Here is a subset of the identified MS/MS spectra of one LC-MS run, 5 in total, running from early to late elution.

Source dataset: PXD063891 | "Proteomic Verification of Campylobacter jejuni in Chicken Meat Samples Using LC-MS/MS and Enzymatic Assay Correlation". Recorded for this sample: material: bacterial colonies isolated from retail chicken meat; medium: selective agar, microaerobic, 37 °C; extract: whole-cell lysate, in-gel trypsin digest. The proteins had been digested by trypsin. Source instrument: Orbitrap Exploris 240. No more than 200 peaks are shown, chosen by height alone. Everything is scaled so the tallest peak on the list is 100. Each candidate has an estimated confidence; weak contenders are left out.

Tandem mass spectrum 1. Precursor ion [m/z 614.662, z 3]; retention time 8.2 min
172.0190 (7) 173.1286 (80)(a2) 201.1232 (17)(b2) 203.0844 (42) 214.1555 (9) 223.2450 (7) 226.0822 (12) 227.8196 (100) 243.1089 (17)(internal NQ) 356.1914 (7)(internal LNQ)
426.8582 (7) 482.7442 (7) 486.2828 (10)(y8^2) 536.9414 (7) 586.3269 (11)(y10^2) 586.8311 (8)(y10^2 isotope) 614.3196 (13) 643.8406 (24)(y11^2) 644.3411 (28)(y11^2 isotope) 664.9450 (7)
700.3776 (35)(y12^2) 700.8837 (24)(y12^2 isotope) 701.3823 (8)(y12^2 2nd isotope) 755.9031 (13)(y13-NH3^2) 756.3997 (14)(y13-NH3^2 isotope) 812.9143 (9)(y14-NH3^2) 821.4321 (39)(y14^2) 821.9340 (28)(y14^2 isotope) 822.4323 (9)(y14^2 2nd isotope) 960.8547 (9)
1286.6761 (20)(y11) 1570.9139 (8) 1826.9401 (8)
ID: SLNQIDAESNRPELKK (90%)
Modifications: none
Theoretical neutral mass: 1840.9643 Da
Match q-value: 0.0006
Residues the ladder does not order: S1-L2, N3-Q4, A7-E8, S9-K16

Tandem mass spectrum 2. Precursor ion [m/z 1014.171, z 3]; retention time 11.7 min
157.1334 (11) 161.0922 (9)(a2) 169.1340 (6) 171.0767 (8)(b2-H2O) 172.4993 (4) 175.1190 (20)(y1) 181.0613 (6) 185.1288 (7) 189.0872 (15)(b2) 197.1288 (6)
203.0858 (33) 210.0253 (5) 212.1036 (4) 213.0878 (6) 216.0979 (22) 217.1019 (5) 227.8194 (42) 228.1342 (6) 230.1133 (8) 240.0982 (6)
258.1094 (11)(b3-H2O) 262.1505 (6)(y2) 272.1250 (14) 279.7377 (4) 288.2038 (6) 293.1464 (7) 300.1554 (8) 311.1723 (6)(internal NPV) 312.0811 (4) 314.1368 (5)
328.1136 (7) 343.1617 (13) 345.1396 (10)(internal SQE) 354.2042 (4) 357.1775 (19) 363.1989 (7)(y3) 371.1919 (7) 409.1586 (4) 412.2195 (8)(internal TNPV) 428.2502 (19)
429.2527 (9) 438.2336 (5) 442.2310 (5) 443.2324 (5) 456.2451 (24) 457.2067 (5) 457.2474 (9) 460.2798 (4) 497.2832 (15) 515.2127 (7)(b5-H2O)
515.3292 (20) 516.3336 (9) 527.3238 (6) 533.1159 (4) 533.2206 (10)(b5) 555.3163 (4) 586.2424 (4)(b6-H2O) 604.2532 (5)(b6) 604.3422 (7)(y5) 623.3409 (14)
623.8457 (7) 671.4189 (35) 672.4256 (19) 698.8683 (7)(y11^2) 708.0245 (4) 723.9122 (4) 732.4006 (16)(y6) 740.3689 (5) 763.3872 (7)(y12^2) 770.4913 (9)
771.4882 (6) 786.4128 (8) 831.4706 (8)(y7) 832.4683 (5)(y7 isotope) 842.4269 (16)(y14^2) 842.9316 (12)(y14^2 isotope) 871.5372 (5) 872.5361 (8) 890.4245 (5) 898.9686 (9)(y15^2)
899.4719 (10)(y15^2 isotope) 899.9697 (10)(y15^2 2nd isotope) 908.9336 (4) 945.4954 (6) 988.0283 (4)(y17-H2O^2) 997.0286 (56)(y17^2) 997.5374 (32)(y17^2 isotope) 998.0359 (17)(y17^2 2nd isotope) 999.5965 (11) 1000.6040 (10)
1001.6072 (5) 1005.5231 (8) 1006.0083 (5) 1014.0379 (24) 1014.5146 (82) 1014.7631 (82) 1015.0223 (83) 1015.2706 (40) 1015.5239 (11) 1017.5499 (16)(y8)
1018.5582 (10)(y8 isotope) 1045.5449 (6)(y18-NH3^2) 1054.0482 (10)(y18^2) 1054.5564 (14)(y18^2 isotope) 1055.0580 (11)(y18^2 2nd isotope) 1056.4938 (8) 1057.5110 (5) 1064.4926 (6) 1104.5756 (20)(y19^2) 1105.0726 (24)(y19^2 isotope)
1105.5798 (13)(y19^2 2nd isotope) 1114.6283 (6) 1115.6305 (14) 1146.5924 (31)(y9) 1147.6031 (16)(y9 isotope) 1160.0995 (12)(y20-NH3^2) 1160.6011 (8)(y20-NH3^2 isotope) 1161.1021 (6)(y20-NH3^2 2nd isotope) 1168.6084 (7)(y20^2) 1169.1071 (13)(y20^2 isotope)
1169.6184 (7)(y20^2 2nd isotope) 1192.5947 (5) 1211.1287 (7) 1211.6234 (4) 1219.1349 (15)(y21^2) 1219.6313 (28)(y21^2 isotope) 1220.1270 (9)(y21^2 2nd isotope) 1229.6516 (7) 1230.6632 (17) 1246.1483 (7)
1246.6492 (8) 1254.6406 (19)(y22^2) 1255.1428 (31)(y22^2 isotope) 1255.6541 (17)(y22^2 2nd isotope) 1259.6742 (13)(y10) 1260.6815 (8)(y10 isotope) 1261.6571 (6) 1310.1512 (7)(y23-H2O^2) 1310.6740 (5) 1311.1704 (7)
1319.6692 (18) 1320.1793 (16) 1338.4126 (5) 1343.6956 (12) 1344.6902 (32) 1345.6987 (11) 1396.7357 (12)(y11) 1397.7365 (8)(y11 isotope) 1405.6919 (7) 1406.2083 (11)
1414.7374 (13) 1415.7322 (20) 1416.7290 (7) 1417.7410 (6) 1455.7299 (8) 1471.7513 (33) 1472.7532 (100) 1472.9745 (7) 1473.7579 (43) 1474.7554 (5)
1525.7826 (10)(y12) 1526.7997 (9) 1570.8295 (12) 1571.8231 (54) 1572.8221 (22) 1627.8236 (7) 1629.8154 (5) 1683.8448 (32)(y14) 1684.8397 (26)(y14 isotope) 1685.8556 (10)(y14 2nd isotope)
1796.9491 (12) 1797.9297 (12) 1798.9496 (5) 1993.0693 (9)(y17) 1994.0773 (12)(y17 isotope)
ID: STSQEATQTNPVIGTEHIEWVQQLTSR (99%)
Modifications: none
Theoretical neutral mass: 3039.4898 Da
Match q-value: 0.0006
Residues the ladder does not order: S1-T2, S3-E5, P11-V12, G14-T15, Q23-L24

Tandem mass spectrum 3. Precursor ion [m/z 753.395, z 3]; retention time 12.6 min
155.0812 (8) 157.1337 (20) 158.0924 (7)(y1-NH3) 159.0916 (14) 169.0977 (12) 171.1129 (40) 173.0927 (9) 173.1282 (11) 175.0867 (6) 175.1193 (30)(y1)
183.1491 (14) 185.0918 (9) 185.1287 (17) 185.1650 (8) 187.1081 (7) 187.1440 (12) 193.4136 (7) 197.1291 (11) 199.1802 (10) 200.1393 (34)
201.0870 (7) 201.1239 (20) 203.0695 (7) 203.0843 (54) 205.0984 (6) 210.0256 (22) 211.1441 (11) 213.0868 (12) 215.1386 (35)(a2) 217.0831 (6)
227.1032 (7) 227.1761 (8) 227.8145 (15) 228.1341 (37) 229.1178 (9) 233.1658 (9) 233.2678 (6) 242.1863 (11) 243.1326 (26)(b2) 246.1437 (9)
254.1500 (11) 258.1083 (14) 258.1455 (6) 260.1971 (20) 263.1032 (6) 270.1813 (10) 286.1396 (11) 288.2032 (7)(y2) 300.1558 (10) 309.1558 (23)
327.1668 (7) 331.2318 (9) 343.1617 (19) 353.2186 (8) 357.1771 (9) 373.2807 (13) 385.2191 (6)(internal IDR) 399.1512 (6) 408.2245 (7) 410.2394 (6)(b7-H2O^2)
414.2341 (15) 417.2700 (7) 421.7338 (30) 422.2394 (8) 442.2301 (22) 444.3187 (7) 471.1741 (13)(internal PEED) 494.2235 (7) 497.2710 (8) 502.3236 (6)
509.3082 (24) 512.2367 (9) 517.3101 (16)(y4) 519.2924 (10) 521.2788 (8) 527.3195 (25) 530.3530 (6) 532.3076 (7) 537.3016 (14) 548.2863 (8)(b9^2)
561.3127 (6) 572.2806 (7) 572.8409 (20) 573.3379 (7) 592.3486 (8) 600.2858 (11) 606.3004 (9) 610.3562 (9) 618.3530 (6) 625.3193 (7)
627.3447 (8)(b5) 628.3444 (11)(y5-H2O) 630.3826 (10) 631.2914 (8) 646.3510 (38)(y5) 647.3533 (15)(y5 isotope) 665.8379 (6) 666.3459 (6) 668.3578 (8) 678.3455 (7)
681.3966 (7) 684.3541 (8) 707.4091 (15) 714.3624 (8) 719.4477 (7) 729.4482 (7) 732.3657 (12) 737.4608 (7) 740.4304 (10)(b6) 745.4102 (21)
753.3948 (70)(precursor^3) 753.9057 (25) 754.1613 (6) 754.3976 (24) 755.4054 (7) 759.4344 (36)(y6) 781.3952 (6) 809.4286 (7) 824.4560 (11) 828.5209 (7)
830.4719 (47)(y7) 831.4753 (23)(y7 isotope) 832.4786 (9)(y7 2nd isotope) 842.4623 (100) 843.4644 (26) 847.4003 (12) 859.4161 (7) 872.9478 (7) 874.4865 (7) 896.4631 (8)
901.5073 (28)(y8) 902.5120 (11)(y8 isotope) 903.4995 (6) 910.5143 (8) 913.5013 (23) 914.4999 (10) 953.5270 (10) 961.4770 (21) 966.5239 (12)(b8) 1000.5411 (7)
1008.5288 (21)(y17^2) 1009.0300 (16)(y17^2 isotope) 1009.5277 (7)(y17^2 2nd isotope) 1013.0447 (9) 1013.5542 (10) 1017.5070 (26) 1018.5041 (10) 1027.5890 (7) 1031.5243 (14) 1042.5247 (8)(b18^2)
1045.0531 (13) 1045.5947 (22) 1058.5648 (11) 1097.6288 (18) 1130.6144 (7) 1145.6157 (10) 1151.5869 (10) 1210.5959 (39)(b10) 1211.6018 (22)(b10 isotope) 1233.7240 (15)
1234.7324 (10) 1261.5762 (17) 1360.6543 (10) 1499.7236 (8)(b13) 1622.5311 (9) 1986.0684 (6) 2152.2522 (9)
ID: LEIDRLPEEDFAALETQLR (99%)
Modifications: none
Theoretical neutral mass: 2257.1590 Da
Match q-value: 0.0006
Residues the ladder does not order: L1-E2, I3-R5, P7-E8, T16-Q17
Looks chimeric with: IGTVGVPLPGATVAIAPDGEILAK, 3+, precursor 753.77. Ions: 171.1129: b2; 331.2318: y3; 444.3187: y4; 527.3195: b6; 630.3826: y6; 745.4102: y7; 842.4623: y8; 913.5013: y9; 1233.7240: b14

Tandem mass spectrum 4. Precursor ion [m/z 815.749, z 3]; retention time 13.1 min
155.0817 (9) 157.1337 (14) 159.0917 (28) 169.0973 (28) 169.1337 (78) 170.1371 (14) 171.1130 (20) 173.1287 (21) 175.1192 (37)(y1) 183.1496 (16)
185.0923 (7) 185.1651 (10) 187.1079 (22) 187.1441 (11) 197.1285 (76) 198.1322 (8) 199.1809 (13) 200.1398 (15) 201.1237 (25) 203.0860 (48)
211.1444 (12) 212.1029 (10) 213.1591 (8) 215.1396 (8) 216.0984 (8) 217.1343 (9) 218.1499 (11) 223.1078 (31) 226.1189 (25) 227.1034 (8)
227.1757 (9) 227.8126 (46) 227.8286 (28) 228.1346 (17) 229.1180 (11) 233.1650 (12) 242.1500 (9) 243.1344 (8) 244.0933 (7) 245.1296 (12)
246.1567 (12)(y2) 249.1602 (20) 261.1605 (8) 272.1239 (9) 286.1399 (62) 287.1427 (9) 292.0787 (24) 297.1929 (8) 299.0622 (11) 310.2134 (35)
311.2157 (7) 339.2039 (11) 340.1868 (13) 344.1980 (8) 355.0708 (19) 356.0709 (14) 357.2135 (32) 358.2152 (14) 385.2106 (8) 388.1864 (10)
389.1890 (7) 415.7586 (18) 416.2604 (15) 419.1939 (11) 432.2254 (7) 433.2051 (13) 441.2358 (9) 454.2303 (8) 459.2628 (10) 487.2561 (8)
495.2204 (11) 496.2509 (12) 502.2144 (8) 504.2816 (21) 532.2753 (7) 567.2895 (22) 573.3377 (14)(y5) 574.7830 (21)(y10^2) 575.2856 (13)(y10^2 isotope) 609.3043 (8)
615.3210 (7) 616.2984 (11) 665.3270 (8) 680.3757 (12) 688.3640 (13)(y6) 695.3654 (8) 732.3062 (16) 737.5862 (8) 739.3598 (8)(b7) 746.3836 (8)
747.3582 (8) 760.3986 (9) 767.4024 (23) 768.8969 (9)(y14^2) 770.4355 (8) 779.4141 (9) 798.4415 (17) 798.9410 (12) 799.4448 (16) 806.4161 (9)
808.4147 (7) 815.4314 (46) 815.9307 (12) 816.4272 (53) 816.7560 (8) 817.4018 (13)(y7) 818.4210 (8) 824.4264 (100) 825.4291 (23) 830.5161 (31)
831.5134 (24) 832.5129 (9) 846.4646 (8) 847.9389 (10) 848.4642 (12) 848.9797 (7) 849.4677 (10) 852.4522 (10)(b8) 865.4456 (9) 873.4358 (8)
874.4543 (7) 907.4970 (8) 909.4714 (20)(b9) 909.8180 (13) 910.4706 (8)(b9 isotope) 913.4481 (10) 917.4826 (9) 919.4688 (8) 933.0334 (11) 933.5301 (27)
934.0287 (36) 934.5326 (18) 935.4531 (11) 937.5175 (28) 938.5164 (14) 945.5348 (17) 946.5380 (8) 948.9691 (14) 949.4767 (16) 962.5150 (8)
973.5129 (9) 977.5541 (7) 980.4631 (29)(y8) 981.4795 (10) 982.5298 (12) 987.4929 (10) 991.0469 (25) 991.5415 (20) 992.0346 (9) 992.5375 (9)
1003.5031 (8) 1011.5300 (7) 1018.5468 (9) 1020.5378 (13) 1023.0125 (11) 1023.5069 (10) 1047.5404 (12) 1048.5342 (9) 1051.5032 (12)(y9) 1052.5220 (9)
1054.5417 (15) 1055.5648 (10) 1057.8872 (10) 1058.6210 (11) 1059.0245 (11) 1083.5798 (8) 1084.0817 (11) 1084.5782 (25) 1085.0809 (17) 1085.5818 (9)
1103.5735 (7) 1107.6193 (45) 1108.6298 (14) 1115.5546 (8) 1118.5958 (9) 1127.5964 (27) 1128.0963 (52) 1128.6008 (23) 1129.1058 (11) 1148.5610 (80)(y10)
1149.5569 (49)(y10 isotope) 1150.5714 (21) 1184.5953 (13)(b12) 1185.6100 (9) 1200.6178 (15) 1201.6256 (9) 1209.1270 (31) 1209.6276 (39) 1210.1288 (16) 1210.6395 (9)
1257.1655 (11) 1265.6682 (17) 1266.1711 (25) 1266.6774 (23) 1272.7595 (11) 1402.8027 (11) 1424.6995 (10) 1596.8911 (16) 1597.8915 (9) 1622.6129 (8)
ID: VGLEDPQIGFAGIPAYEDVVEAR (90%)
Modifications: none
Theoretical neutral mass: 2444.2224 Da
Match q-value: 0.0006
Residues the ladder does not order: V1-Q7, F10-G12, V19-E21

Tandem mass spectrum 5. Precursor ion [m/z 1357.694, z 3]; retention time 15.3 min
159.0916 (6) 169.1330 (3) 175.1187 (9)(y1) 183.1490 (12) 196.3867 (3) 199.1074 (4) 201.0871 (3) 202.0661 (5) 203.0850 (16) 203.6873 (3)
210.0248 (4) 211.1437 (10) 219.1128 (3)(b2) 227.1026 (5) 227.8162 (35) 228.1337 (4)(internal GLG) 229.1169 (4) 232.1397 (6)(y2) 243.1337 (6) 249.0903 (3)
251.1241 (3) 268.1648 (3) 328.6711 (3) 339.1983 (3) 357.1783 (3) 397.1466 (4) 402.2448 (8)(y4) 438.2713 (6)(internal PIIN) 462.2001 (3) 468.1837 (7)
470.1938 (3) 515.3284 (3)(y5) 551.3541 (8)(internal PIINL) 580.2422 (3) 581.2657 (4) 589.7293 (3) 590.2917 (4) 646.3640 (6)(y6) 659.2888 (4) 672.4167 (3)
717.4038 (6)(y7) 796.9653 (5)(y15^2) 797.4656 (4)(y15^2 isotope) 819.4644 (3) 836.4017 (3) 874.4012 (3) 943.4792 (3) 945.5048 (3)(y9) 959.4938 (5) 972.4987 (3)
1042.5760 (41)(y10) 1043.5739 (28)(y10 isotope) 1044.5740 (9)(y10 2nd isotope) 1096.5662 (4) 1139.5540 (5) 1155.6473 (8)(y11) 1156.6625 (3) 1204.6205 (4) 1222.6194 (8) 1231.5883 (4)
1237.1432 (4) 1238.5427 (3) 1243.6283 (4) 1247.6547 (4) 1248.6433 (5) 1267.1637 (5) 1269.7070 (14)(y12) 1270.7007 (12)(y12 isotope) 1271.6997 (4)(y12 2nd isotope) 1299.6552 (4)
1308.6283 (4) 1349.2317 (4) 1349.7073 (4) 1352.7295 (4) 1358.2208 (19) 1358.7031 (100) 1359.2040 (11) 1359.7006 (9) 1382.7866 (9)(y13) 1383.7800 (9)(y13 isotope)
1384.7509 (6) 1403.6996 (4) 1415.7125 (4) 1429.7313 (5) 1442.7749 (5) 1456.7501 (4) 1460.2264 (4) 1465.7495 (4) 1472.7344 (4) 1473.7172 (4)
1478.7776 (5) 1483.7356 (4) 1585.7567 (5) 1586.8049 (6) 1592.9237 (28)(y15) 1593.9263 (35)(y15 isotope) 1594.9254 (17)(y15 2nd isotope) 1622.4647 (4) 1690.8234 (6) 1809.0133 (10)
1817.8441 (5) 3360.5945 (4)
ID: FASSELSGGTFTLNNYGVFGVDGSAPIINLPEVAMLGLGR (90%)
Modifications: none
Theoretical neutral mass: 4070.0459 Da
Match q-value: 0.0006
Residues the ladder does not order: F1-A2, S3-A25, P26-I27, E32-V33, G37-L38